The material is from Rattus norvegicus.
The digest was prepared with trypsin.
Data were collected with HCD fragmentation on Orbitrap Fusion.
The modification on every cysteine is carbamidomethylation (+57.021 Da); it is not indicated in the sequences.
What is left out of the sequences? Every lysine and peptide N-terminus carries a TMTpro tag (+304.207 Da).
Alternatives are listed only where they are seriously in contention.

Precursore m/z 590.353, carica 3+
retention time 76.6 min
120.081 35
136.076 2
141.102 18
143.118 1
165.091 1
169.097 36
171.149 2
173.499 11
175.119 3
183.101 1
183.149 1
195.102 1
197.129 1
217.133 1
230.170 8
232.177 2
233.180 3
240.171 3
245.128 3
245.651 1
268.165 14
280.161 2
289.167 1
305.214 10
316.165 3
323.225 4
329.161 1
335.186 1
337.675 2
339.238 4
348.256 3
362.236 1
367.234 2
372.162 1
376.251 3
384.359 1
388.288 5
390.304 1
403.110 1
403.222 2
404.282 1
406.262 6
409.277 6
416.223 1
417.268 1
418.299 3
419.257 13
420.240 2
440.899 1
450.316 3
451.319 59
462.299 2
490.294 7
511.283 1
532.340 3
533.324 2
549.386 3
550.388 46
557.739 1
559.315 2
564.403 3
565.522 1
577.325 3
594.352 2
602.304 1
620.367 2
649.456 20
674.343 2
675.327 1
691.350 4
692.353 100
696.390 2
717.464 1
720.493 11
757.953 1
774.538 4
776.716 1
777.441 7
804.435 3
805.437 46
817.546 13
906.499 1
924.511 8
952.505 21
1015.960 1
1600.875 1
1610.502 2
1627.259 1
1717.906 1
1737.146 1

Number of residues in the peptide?
11 residues in total.

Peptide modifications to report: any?
No modification to report.

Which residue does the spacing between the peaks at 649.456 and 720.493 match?
The interval measures 71.037 and matches alanine (A), residue mass 71.037.

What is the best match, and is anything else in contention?
* NASDLFPAVVK (confident)

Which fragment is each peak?
| m/z | ion |
|---|---|
| 451.319 | y(1)+ |
| 550.388 | y(2)+ |
| 649.456 | y(3)+ |
| 720.493 | y(4)+ |
| 817.546 | y(5)+ |
| 409.277 | y(5)++ |
| 419.257 | b(1)+ |
| 490.294 | b(2)+ |
| 577.325 | b(3)+ |
| 692.353 | b(4)+ |
| 805.437 | b(5)+ |
| 952.505 | b(6)+ |
| 559.315 | b(3)-H2O+ |
| 674.343 | b(4)-H2O+ |
| 675.327 | b(4)-NH3+ |
| 462.299 | a(2)+ |
| 777.441 | a(5)+ |
| 924.511 | a(6)+ |
| 141.102 | internal-PA-CO |
| 169.097 | internal-PA |
| 217.133 | internal-FP-CO |
| 245.128 | internal-FP |
| 268.165 | internal-PAV |
| 316.165 | internal-FPA |
| 367.234 | internal-PAVV |
| 120.081 | Imm-F |
| 305.214 | tag ion |

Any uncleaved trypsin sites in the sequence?
There are none.

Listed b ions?
b1, b2, b3, b4, b5 and b6.

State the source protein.
AP-3 complex subunit beta (Ap3b2, A0ABK0LE23), residues 113 to 123; it is shared, with other genes numbering 1.

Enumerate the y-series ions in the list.
y1, y2, y3, y4 and y5.